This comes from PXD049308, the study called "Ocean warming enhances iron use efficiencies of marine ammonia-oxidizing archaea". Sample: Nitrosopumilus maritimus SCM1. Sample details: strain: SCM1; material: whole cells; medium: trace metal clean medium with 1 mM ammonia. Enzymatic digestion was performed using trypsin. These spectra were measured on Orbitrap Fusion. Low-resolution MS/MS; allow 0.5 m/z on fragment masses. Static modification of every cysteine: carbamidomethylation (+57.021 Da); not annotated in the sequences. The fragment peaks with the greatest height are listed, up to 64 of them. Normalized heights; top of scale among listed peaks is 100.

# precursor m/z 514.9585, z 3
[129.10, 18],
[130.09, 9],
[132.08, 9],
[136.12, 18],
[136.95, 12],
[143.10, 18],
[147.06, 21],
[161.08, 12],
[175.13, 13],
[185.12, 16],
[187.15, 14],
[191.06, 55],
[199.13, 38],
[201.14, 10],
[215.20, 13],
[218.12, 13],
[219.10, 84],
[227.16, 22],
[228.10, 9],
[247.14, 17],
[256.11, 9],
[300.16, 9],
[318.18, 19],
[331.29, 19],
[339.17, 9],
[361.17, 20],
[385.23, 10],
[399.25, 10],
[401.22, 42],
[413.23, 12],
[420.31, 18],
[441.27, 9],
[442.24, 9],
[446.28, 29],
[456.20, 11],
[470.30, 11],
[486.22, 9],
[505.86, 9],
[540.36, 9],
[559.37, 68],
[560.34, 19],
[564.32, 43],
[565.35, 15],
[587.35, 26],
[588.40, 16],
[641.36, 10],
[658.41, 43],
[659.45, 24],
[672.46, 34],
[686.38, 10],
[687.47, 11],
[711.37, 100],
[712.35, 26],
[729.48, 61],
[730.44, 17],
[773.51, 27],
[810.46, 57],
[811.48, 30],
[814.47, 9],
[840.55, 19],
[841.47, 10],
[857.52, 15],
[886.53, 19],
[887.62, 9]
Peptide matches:
#1 LLGMGDVQAVLDLAK - 0.99
Modifications: none
Mass error: +3.2 ppm
Matched intensity: 36%
Bond coverage: 10 of 14
Source protein: Signal recognition particle 54 kDa protein (srp54, A9A214)
Residues: 292-306
Stretches of unproven order: G3-D6
Identified fragments:
[129.10, 18] y1-H2O,
[130.09, 9] ?,
[132.08, 9] ?,
[136.12, 18] ?,
[136.95, 12] ?,
[143.10, 18] ?,
[147.06, 21] y1,
[161.08, 12] ?,
[175.13, 13] ?,
[185.12, 16] ?,
[187.15, 14] ?,
[191.06, 55] ?,
[199.13, 38] a2,
[201.14, 10] y2-NH3,
[215.20, 13] ?,
[218.12, 13] y2,
[219.10, 84] ?,
[227.16, 22] b2,
[228.10, 9] ?,
[247.14, 17] ?,
[256.11, 9] ?,
[300.16, 9] ?,
[318.18, 19] ?,
[331.29, 19] y3,
[339.17, 9] ?,
[361.17, 20] ?,
[385.23, 10] ?,
[399.25, 10] ?,
[401.22, 42] ?,
[413.23, 12] ?,
[420.31, 18] ?,
[441.27, 9] ?,
[442.24, 9] ?,
[446.28, 29] y4,
[456.20, 11] ?,
[470.30, 11] ?,
[486.22, 9] ?,
[505.86, 9] ?,
[540.36, 9] b11-H2O(2+),
[559.37, 68] y5,
[560.34, 19] y5 M+1,
[564.32, 43] ?,
[565.35, 15] ?,
[587.35, 26] b6,
[588.40, 16] ?,
[641.36, 10] y6-NH3,
[658.41, 43] y6,
[659.45, 24] y6 M+1,
[672.46, 34] ?,
[686.38, 10] b7,
[687.47, 11] ?,
[711.37, 100] ?,
[712.35, 26] ?,
[729.48, 61] y7,
[730.44, 17] y7 M+1,
[773.51, 27] ?,
[810.46, 57] ?,
[811.48, 30] ?,
[814.47, 9] b8,
[840.55, 19] y8-NH3,
[841.47, 10] y8-NH3 M+1,
[857.52, 15] y8,
[886.53, 19] ?,
[887.62, 9] ?